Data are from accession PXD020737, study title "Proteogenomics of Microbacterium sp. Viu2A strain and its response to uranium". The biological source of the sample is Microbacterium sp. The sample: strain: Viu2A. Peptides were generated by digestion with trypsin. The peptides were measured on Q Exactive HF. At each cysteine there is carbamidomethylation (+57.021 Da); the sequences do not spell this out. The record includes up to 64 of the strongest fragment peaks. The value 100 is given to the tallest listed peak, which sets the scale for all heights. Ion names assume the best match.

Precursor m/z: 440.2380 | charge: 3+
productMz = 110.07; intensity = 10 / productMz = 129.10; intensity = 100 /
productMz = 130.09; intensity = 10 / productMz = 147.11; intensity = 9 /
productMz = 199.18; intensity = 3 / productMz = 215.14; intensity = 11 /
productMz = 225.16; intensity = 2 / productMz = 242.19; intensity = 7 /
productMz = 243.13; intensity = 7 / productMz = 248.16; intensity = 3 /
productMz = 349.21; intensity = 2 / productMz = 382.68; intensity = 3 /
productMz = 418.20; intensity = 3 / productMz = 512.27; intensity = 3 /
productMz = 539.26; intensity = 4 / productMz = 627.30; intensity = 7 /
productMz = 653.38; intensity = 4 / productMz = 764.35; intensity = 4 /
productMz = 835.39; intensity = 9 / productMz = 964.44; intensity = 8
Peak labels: 147.11 = y1 +K | 248.16 = y2 +T | 349.21 = y3 +T | 512.27 = y4 +Y | 627.30 = y5 +D | 764.35 = y6 +H | 382.68 = y6^2 | 835.39 = y7 +A | 418.20 = y7^2 | 964.44 = y8 +E | 539.26 = y9^2 +I | 242.19 = b2 +LK | 129.10 = y1-18 | 130.09 = y1-17 | 225.16 = b2-17 | 215.14 = int. IE-28 | 243.13 = int. IE | 110.07 = Imm-H
Leading candidate: LKIEAHDYTTK [confident]
Modifications: none | Matched intensity: 97% | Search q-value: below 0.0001